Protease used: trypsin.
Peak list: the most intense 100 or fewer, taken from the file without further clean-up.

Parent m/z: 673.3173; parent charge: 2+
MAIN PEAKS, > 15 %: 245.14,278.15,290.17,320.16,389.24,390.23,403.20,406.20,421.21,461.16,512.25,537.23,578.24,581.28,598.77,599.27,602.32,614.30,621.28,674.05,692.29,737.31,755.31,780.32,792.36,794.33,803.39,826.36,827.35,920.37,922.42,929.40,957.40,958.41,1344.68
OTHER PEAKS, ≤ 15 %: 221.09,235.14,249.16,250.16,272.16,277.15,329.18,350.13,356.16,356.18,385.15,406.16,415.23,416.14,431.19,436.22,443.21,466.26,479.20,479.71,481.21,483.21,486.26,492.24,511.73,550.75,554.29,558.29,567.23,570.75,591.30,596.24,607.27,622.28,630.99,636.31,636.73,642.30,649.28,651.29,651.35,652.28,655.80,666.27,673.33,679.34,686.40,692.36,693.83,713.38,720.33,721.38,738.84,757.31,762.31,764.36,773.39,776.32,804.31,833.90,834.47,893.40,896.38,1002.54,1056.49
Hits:
1. YLEMAEGYVTGI [99%]
PTMs: none; Elemental formula: C61H92N12O20S; Backbone bonds with an ion: 7 of 11; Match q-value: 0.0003; Stretches of unproven order: Y1-L2, A5-E6, T10-I12
Ions assigned:
249.16 a2
272.16 y3-H2O
277.15 b2
290.17 y3
350.13 internal EGY
389.24 y4
406.20 b3
421.21 internal GYVT
537.23 b4
591.30 y6-H2O
737.31 b6
776.32 b7-H2O
794.33 b7
922.42 y9-H2O
929.40 a8
957.40 b8
958.41 b8 M+1
1056.49 b9